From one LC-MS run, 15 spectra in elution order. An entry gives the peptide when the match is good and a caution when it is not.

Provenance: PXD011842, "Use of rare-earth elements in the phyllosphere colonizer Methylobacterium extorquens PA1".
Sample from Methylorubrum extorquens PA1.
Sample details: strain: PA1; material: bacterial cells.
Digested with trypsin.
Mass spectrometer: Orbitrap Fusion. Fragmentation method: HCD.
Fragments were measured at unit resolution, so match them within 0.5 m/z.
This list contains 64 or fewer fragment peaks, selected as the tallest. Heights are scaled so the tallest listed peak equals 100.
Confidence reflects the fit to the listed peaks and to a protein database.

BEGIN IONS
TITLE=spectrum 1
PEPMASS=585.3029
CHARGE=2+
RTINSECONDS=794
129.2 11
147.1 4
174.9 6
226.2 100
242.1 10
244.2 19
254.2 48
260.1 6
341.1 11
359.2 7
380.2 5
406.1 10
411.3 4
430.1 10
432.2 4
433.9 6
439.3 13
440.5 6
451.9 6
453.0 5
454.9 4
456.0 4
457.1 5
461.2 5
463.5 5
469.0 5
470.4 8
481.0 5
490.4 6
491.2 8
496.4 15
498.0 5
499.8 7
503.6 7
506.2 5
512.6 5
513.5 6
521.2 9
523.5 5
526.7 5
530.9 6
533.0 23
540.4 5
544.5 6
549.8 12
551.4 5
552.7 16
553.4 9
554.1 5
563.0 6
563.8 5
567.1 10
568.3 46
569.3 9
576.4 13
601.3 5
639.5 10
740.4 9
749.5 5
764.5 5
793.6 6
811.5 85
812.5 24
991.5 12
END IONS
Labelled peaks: y1 at 147.1, y2 at 244.2, y6 at 601.3, y8 at 811.5, b2 at 260.1, y1-H2O at 129.2, y2-H2O at 226.2, b2-H2O at 242.1, b5-H2O at 551.4, b3-H2O or y3-H2O at 341.1, p-H2O++ at 576.4, y8 iso1 at 812.5
Call: (cam)-MAVPIAGNDPK, 85%; something unlisted, 15%
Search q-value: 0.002

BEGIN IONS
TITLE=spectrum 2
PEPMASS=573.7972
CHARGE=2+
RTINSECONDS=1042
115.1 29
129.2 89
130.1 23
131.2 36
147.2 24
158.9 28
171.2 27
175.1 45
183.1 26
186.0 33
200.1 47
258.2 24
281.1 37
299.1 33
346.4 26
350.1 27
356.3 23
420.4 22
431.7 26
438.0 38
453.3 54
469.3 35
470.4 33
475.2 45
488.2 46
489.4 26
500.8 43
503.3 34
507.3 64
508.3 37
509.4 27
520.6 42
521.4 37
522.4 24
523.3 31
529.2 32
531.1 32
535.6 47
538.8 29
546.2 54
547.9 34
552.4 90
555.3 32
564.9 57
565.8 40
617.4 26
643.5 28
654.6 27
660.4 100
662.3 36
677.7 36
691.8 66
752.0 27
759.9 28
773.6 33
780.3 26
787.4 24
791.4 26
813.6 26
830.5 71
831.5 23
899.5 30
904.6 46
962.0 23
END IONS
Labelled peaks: y1 at 175.1, y2 at 346.4, y3 at 475.2, y4 at 546.2, y5 at 660.4, y6 at 773.6, y7 at 830.5, b2 at 129.2, y8-H2O at 899.5, b5-H2O at 356.3, p-H2O++ at 564.9, y7 iso1 at 831.5
Call: AGTSGLNAEK(carb)R, 90%
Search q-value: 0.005

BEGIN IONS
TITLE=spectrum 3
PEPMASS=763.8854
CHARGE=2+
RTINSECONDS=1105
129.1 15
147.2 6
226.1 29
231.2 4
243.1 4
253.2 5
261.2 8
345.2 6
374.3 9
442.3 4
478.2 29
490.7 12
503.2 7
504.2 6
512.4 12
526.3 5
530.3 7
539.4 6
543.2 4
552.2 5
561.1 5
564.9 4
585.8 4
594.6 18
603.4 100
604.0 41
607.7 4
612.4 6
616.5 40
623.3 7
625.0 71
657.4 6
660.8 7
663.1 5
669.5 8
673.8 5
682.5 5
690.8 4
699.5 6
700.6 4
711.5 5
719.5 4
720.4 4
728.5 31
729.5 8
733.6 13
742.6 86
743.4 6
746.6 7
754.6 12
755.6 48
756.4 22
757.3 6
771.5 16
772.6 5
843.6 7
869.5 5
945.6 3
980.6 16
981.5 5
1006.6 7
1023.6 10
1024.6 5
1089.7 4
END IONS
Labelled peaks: none
Call: not identified

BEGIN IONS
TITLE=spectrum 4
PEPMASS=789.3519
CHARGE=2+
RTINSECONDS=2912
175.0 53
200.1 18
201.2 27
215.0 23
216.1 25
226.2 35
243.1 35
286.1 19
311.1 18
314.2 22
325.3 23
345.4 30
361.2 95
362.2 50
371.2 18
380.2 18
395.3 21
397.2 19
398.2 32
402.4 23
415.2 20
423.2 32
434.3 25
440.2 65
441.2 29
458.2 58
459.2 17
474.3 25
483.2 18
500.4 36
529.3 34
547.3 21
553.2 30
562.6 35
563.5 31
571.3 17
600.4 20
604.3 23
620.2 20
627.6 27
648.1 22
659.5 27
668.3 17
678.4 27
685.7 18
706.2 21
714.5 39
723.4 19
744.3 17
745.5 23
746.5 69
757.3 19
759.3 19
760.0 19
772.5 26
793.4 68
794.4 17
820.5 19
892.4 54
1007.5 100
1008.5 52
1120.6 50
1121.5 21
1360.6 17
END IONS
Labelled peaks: y4 at 434.3, y6 at 678.4, y7 at 793.4, y7++ at 397.2, y8 at 892.4, y9 at 1007.5, y10 at 1120.6, b2 at 243.1, b4 at 458.2, b5 at 571.3, b2-NH3 at 226.2, b4-H2O at 440.2, b5-H2O at 553.2, a2 at 215.0, b6-H2O or y12++ at 668.3, b4 iso1 at 459.2, y7 iso1 at 794.4, y9 iso1 at 1008.5, y10 iso1 at 1121.5
Call: (carb)-AQNTIDVDDETGEK, 80%; something unlisted, 20%

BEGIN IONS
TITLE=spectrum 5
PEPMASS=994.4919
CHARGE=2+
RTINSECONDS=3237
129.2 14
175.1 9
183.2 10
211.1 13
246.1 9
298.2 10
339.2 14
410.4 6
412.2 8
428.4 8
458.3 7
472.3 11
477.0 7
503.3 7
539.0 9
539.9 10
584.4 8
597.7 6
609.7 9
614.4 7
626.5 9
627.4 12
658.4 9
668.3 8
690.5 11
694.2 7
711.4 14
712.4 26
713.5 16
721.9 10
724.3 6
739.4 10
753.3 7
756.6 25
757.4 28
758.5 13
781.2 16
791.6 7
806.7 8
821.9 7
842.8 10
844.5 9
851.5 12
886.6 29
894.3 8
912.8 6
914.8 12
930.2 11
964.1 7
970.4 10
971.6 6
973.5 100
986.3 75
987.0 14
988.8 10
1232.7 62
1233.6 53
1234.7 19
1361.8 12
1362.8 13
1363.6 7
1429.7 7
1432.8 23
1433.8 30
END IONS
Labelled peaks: y1 at 175.1, y2 at 246.1, y4 at 472.3, y7 at 757.4, y8 at 844.5, y12 at 1232.7, y13 at 1361.8, y14 at 1432.8, y15++ at 781.2, b4 at 428.4, b6 at 627.4, b7 at 756.6, b14 at 1429.7, b4-H2O at 410.4, b7-NH3 or y7-H2O at 739.4, y7 iso1 at 758.5, y12 iso1 at 1233.6
Call: (carb)-SSPLKAEPSGFSPTSPEAR, 65%; something unlisted, 35%

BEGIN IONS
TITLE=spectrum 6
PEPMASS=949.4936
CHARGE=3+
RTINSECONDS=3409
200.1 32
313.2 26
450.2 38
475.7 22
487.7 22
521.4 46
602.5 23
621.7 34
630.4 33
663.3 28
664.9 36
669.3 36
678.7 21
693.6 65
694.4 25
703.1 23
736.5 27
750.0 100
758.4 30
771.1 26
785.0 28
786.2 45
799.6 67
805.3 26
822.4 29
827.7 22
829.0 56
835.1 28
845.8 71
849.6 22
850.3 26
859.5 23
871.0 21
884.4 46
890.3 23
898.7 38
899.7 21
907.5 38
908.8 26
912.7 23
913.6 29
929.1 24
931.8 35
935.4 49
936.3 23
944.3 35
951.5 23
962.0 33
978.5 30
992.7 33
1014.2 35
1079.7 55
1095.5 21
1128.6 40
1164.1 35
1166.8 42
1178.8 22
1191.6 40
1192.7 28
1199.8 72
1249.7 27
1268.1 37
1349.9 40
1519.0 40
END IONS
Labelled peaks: y7 at 736.5, y8 at 850.3, y9 at 907.5, y10 at 978.5, y11 at 1079.7, y12 at 1178.8, y13 at 1249.7, y16 at 1519.0, y26++ at 1268.1, y26+++ at 845.8, b2 at 200.1, b3 at 313.2, b4 at 450.2, b5 at 521.4, b8 at 822.4, b10 at 992.7, b12 at 1191.6, b13++ at 664.9, b15++ at 750.0, b16++ at 799.6, b19++ at 935.4, b14++ or b7 at 693.6, b17++ or b26+++ at 835.1, b12 iso1 at 1192.7
Call: (cam)-AALHAATEIGAQHGLVAVTAGNYGGNLGR, 70%; something unlisted, 30%

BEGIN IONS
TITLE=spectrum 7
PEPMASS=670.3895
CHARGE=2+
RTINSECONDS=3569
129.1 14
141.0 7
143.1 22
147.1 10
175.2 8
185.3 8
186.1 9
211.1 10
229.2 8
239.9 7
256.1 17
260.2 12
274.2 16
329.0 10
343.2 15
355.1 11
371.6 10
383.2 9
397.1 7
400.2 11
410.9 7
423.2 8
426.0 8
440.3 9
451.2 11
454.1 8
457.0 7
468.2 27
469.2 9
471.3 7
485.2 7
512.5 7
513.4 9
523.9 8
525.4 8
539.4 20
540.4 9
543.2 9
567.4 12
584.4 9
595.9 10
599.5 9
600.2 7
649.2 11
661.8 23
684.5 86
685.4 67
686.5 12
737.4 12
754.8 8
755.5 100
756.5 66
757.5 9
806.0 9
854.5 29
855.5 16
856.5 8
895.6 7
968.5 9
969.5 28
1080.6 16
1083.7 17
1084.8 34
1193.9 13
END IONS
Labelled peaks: y1 at 147.1, y2 at 260.2, y8++ at 471.3, y10 at 1084.8, y11++ at 599.5, b1 at 143.1, b2 at 256.1, b3 at 343.2, b4 at 400.2, b5 at 513.4, b8 at 895.6, b10 at 1080.6, y1-H2O at 129.1, a5 at 485.2
Call: (carb)-VISGIRPEANLK, 90%
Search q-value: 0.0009

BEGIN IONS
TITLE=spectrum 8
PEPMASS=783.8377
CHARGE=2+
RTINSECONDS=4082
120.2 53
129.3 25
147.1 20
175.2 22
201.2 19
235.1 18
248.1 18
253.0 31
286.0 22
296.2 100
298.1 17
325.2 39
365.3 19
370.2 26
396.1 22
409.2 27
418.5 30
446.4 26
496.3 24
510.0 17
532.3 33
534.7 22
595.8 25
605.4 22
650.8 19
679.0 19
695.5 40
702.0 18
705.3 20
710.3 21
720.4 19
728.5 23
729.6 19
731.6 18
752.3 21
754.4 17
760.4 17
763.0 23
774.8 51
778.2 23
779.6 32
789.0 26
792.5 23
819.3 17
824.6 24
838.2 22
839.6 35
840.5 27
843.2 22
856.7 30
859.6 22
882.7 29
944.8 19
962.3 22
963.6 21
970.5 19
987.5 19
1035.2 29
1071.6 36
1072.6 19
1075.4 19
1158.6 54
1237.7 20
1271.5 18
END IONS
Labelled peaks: y1 at 175.2, y7 at 839.6, y8 at 970.5, y9 at 1071.6, y10 at 1158.6, y11 at 1271.5, b2 at 296.2, b3 at 409.2, b4 at 496.3, b6 at 728.5, b6-H2O at 710.3, p-H2O++ at 774.8, Imm-F at 120.2, y9 iso1 at 1072.6
Call: (carb)-DHLSTMMAFEADR, 80%; something unlisted, 20%

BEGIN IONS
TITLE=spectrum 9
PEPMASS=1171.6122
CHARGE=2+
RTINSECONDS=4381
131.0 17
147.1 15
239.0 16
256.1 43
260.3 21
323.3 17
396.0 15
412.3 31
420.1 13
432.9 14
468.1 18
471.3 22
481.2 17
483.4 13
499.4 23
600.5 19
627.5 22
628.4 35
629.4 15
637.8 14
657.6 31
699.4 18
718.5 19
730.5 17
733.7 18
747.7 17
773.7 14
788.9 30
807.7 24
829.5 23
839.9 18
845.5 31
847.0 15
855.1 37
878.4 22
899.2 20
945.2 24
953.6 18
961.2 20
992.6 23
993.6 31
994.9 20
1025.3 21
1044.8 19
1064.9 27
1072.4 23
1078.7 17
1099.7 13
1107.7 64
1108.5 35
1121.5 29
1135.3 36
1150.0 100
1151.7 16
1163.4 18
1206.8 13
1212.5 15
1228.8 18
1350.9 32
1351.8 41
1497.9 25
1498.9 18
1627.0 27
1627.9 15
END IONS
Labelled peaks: y1 at 147.1, y2 at 260.3, y11 at 1107.7, y12 at 1206.8, y14 at 1350.9, y15 at 1497.9, y21++ at 994.9, b2 at 256.1, b4 at 412.3, b5 at 499.4, b9 at 845.5, b10 at 992.6, y10-NH3 at 993.6, b5-H2O at 481.2, b6-H2O at 628.4, b7-H2O at 699.4, a1 at 131.0, a5 at 471.3, b6-H2O iso1 at 629.4, y15 iso1 at 1498.9
Call: (cam)-TPVGSFAGAFGSVPAHELGATAIK, 35%; something unlisted, 65%

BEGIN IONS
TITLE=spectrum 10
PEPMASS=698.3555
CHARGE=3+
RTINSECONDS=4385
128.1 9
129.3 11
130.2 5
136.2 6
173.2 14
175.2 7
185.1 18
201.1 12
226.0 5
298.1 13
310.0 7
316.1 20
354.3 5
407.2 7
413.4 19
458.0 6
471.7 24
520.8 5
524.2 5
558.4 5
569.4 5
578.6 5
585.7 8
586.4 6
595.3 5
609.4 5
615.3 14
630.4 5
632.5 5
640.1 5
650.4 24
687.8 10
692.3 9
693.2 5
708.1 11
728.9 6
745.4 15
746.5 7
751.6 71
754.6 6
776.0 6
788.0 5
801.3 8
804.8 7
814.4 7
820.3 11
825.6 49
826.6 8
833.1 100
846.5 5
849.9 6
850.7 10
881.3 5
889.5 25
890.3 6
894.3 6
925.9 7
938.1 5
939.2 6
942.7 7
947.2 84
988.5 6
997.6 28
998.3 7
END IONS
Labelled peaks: y1 at 175.2, y6 at 814.4, y7 at 942.7, y10++ at 650.4, y11++ at 708.1, y12++ at 751.6, y13++ at 833.1, y14++ at 889.5, y15++ at 947.2, y16++ at 997.6, b2 at 201.1, b3 at 316.1, b3-H2O at 298.1, b12-H2O++ at 687.8, a2 at 173.2, Imm-Y at 136.2
Call: VTDLYSN(deam)EIDQLREQIR, 95%
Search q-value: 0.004

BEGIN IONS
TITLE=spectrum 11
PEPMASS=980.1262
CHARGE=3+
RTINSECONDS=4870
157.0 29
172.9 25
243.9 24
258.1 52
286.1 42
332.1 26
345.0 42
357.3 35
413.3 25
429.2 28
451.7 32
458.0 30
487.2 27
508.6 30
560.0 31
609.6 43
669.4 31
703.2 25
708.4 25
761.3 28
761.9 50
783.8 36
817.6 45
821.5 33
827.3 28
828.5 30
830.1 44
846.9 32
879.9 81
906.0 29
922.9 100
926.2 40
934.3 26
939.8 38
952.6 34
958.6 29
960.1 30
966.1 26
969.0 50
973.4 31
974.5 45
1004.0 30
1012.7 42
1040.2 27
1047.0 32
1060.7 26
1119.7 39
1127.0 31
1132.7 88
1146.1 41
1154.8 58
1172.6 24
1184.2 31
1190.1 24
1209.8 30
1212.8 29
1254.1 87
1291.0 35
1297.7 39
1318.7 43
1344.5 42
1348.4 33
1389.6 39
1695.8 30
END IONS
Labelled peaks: y12++ at 761.9, y21++ at 1154.8, y22++ at 1190.1, y24++ at 1254.1, y25++ at 1297.7, y26++ at 1348.4, y27+++ at 922.9, b1 at 172.9, b2 at 243.9, b3 at 345.0, b11 at 973.4, b11++ at 487.2, y1-H2O at 157.0
Call: (carb)-EATSAGAATIGASGLDEDMEAIRSEMRR, 40%; something unlisted, 60%

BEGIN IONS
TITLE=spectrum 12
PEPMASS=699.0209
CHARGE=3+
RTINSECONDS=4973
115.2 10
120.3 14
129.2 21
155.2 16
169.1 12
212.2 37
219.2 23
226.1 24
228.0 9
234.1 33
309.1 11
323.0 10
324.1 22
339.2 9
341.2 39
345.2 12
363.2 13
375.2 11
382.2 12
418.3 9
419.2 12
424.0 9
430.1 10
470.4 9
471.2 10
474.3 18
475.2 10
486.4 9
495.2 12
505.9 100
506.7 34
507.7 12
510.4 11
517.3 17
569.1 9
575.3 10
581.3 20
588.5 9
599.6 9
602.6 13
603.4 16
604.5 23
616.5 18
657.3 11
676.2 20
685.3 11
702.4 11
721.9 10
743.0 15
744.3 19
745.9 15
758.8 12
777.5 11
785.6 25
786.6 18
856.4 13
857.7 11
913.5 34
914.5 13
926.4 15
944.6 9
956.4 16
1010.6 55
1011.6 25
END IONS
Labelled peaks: y2 at 234.1, y3 at 363.2, y4 at 510.4, y5 at 581.3, y7 at 785.6, y8 at 856.4, y9 at 913.5, y10 at 1010.6, y10++ at 505.9, b3 at 418.3, b4 at 517.3, b5 at 616.5, y1-H2O at 129.2, a1 at 115.2, Imm-F at 120.3, y9 iso1 at 914.5, y10 iso1 at 1011.6
Call: (carb)-VKFVVEPNEPGAGFAFESK, 40%; VK(carb)FVVEPNEPGAGFAFESK, 20%; something unlisted, 40%
The peaks do not settle the modification site.

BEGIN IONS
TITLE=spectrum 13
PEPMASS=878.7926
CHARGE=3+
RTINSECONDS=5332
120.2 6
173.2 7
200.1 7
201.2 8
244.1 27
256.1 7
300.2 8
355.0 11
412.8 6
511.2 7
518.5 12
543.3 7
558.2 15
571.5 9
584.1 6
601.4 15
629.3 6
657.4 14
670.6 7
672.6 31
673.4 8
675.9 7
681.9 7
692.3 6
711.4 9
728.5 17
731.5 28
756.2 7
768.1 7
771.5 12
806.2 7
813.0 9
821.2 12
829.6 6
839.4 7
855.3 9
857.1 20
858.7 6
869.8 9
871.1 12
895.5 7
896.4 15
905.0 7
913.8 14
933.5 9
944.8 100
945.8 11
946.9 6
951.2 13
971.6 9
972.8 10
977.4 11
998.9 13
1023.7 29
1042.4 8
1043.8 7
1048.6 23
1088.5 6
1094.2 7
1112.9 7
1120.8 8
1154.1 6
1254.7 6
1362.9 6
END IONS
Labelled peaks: y2 at 244.1, y5 at 601.4, y6 at 672.6, y7 at 771.5, y9 at 971.6, y12 at 1254.7, b2 at 200.1, b6 at 558.2, b7 at 657.4, b8 at 728.5, b9 at 829.6, b8-NH3 at 711.4, b14-H2O++ at 681.9, b15-H2O++ at 731.5, b4-NH3 or y3-H2O at 355.0
Call: QADGSVVATYGETTVLATVVAGK(carb)EPK, 80%; QADGSVVATYGETTVLATVVAGKEPK(carb), 10%
The peaks do not settle the modification site.

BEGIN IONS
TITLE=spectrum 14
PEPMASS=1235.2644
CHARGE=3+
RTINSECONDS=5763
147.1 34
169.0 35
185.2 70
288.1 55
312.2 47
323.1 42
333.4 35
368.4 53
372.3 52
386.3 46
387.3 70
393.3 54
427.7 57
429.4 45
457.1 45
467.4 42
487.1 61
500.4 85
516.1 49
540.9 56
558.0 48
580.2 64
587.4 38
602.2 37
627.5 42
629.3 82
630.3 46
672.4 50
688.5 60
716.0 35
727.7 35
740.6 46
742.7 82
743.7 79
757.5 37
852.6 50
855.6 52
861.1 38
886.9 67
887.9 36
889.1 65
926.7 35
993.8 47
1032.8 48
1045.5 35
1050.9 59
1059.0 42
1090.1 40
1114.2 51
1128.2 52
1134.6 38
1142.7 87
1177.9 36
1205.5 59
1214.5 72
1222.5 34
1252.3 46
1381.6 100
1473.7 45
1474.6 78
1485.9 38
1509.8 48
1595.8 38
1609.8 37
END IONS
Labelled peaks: none
Call: unidentified

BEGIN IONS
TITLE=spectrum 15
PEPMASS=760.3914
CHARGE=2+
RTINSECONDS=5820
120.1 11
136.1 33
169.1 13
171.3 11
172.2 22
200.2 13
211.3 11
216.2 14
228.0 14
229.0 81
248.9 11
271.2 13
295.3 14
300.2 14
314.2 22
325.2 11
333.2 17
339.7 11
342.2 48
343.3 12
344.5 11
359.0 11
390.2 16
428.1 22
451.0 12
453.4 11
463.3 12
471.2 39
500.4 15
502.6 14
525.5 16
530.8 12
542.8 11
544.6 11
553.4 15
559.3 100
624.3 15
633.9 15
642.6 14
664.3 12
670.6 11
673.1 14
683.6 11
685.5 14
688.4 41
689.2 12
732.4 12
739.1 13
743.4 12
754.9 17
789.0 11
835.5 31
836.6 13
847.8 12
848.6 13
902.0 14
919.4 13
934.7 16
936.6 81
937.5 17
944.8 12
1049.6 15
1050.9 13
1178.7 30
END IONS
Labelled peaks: y5 at 559.3, y6 at 688.4, y7 at 835.5, y8 at 936.6, y9 at 1049.6, y9++ at 525.5, y10 at 1178.7, b2 at 172.2, b3 at 229.0, b4 at 342.2, b5 at 471.2, b7 at 685.5, b5-H2O at 453.4, a4 at 314.2, Imm-F at 120.1, y7 iso1 at 836.6, y8 iso1 at 937.5
Call: (carb)-AGGIEITFEPLSSR, 85%; something unlisted, 15%
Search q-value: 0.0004